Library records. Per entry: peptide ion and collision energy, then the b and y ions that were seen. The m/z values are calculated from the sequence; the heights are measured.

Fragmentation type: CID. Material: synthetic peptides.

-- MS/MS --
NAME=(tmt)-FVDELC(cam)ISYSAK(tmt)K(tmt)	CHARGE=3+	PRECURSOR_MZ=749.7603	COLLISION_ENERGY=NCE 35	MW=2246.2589
Peak,Ion m/z,I,Annotation
1,367.270,4,y2(2+)
2,376.276,24,y1
3,377.239,16,b1
4,402.789,9,y3(2+)
5,446.305,22,y4(2+)
6,476.307,12,b2
7,527.837,16,y5(2+)
8,571.353,24,y6(2+)
9,591.334,66,b3
10,627.895,16,y7(2+)
11,707.910,19,y8(2+)
12,720.377,25,b4
13,733.534,21,y2
14,764.452,16,y9(2+)
15,804.571,12,y3
16,828.973,100,y10(2+)
17,833.461,21,b5
18,886.487,29,y11(2+)
19,891.603,25,y4
20,936.503,51,b12(2+)
21,993.491,18,b6
22,1054.666,13,y5
23,1106.575,7,b7
24,1141.698,13,y6
25,1193.607,4,b8
26,1254.782,4,y7
27,1356.671,1,b9
28,1414.813,4,y8
29,1514.740,1,b11

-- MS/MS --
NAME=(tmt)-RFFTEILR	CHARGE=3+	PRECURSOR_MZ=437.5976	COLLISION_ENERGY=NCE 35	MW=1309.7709
Peak,Ion m/z,I,Annotation
1,175.119,28,y1
2,193.639,13,b1(2+)
3,267.173,5,b2(2+)
4,288.203,13,y2
5,316.192,2,y5(2+)
6,340.708,4,b3(2+)
7,386.271,2,b1
8,391.232,6,b4(2+)
9,401.287,39,y3
10,455.753,100,b5(2+)
11,512.295,65,b6(2+)
12,530.330,31,y4
13,533.340,1,b2
14,568.837,65,b7(2+)
15,631.377,24,y5
16,778.446,5,y6
17,910.498,5,b5
18,925.514,3,y7
19,1023.582,7,b6

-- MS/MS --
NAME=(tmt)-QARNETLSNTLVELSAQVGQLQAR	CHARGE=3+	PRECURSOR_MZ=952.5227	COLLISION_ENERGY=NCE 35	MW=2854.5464
Peak,Ion m/z,I,Annotation
1,374.215,5,y3
2,487.299,10,y4
3,521.796,1,b7(2+)
4,585.367,2,b3
5,615.357,11,y5
6,622.333,4,b9(2+)
7,672.379,75,y6
8,699.410,1,b4
9,729.399,26,b11(2+)
10,756.431,1,y14(2+)
11,771.447,28,y7
12,778.933,44,b12(2+)
13,828.453,3,b5
14,843.455,87,b13(2+)
15,863.976,3,y16(2+)
16,899.506,89,y8
17,929.500,6,b6
18,964.034,3,y18(2+)
19,970.543,63,y9
20,979.031,15,b16(2+)
21,1014.558,2,y19(2+)
22,1042.584,42,b7
23,1057.575,43,y10
24,1079.079,5,y20(2+)
25,1092.595,100,b18(2+)
26,1121.105,20,b19(2+)
27,1129.616,3,b8
28,1170.659,19,y11
29,1185.135,39,b20(2+)
30,1241.677,34,b21(2+)
31,1243.659,3,b9
32,1249.670,2,y23(2+)
33,1299.702,22,y12
34,1305.706,26,b22(2+)
35,1341.225,8,b23(2+)
36,1344.707,2,b10
37,1398.770,14,y13
38,1457.791,4,b11
39,1511.854,2,y14
40,1556.859,3,b12
41,1685.902,3,b13

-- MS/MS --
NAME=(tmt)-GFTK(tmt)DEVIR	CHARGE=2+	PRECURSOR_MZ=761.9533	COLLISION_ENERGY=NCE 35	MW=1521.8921
Peak,Ion m/z,I,Annotation
1,287.192,2,b1
2,288.203,2,y2
3,387.271,13,y3
4,434.260,3,b2
5,494.803,1,y6(2+)
6,504.300,19,b5(2+)
7,516.314,89,y4
8,535.308,2,b3
9,545.327,2,y7(2+)
10,568.821,10,b6(2+)
11,618.355,17,b7(2+)
12,618.861,6,y8(2+)
13,631.341,4,y5
14,674.897,27,b8(2+)
15,892.566,4,b4
16,988.599,2,y6
17,1007.593,100,b5
18,1089.646,4,y7
19,1136.635,15,b6
20,1235.704,8,b7
21,1236.715,7,y8
22,1348.788,23,b8